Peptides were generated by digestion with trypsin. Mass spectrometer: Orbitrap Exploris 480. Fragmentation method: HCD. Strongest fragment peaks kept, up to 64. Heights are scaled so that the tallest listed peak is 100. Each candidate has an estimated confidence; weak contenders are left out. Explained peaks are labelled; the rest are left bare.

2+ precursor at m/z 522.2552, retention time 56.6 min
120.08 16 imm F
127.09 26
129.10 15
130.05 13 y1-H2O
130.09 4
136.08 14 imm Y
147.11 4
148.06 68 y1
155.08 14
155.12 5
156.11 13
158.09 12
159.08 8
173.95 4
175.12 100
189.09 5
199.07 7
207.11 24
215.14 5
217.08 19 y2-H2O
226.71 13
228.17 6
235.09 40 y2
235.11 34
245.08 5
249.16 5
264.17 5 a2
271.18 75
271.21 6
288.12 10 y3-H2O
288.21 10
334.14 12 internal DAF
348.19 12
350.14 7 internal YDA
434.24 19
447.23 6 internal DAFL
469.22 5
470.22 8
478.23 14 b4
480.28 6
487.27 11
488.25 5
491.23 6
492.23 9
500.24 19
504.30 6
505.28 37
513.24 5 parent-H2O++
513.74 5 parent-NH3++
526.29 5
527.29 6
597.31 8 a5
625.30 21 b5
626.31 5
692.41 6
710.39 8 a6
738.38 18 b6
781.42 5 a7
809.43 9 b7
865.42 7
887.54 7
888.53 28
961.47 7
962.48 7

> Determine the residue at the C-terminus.
Glutamate (E)

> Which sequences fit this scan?
  KYDAFLASE (0.99)

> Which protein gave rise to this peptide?
Large ribosomal subunit protein uL1 (RPL10A, P62906), residues 106 to 114.

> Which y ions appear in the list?
y1 and y2.